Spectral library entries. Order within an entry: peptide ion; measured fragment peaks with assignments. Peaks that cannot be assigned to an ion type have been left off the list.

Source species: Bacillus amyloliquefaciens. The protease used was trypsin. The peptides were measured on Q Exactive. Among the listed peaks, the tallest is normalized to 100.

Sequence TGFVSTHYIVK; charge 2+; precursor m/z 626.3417
120.081,"100" immonium F
129.102,"14" y1-H2O
130.086,"16" y1-NH3
131.081,"4" a2
136.076,"14" immonium Y
147.113,"21" y1
159.076,"13" b2
246.181,"6" y2
306.145,"27" b3
326.145,"5" internal-STH
424.237,"3" y7^2
489.210,"17" internal-STHY
522.329,"10" y4
659.390,"4" y5
760.425,"5" y6
847.466,"29" y7
893.412,"4" b8
946.532,"13" y8
1006.494,"3" b9
P(correct): 99%

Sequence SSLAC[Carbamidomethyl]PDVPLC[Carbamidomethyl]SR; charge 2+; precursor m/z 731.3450
133.043,"12" immonium C(cam)
173.128,"4" internal-SL-CO
175.072,"3" b2
175.119,"6" y1
185.128,"4" internal-LA
201.123,"7" internal-SL
270.145,"31" b3-H2O
288.155,"18" b3
312.157,"4" internal-PDV
359.193,"18" b4
472.182,"4" internal-C[Carbamidomethyl]PDV
632.320,"37" y5
846.405,"5" y7
943.469,"100" y8
1103.493,"25" y9
1174.519,"6" y10
1175.528,"7" y10+i
P(correct): 99%

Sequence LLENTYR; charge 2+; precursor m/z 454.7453
136.075,"9" immonium Y
175.119,"26" y1
199.180,"52" a2
553.271,"35" y4
682.316,"100" y5
795.396,"36" y6
P(correct): 99%

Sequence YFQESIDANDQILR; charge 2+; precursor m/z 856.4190
101.071,"56" immonium Q
120.081,"40" immonium F
136.076,"78" immonium Y
175.118,"23" y1
229.117,"5" internal-ID
230.113,"8" internal-QE-CO
240.097,"6" internal-QE-H2O
242.151,"4" internal-QI
258.108,"22" internal-QE
276.134,"17" internal-FQ
283.144,"58" a2
288.203,"9" y2
311.138,"23" b2
327.128,"8" internal-QES-H2O
345.141,"7" internal-QES
405.178,"5" internal-FQE
439.196,"16" b3
529.349,"31" y4
644.366,"7" y5
692.348,"16" y12-H2O^2
758.409,"24" y6
829.453,"57" y7
927.439,"5" y8-NH3
944.480,"100" y8
1057.569,"40" y9
1144.595,"91" y10
1255.623,"9" y11-H2O
1273.636,"47" y11
1384.657,"18" y12-NH3
P(correct): 99%

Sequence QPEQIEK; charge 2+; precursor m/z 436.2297
101.071,"12" a1
102.055,"47" immonium E
129.102,"100" y1-H2O
130.086,"54" y1-NH3
147.113,"71" y1
208.108,"25" b2-H2O
209.092,"47" b2-NH3
230.114,"8" internal-EQ-CO
240.098,"18" internal-EQ-H2O
258.108,"12" internal-EQ
258.144,"43" y2-H2O
276.155,"33" y2
337.149,"11" b3-H2O
338.133,"10" b3-NH3
355.161,"17" b3
389.241,"18" y3
427.225,"56" parent-H2O^2
465.209,"46" b4-H2O
500.272,"17" y4-NH3
517.296,"8" y4
578.296,"23" b5-H2O
628.331,"21" y5-H2O
646.336,"27" y5
707.335,"27" b6-H2O
725.346,"8" b6
P(correct): 99%